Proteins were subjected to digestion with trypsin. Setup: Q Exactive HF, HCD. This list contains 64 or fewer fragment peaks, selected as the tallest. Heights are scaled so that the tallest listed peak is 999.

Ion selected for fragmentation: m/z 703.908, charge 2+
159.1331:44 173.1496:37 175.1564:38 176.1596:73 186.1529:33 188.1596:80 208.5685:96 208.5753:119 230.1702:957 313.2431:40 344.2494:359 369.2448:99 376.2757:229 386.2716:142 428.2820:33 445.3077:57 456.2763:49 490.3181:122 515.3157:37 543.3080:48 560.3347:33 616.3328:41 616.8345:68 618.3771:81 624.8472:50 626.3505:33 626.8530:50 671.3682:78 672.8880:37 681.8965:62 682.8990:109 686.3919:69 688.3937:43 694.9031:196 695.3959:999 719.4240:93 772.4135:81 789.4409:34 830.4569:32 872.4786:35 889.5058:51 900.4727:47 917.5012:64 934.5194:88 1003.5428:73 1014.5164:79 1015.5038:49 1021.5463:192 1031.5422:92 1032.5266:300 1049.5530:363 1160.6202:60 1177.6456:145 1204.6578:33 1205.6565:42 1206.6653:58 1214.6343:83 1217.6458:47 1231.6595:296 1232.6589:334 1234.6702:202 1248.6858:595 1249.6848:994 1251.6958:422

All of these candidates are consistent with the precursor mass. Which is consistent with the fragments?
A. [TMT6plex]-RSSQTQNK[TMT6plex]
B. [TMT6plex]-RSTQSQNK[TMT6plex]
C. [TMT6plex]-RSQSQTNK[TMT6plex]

[TMT6plex]-RSSQTQNK[TMT6plex], labeled A. b and y ion matches: 12 for A, 9 for B and 9 for C.

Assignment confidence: 99%
Fragment annotation: 230.1702 (tag ion) | 376.2757 (y1+) | 386.2716 (b1+) | 445.3077 (a2+) | 456.2763 (b2-NH3+) | 490.3181 (y2+) | 543.3080 (b3-NH3+) | 560.3347 (b3+) | 618.3771 (y3+) | 671.3682 (b4-NH3+) | 688.3937 (b4+) | 694.9031 (precursor-H2O++) | 695.3959 (precursor-NH3++) | 719.4240 (y4+) | 772.4135 (b5-NH3+) | 789.4409 (b5+) | 830.4569 (y5-NH3+) | 889.5058 (a6+) | 900.4727 (b6-NH3+) | 917.5012 (b6+) | 934.5194 (y6+) | 1003.5428 (y7-H2O+) | 1014.5164 (b7-NH3+) | 1021.5463 (y7+) | 1031.5422 (b7+)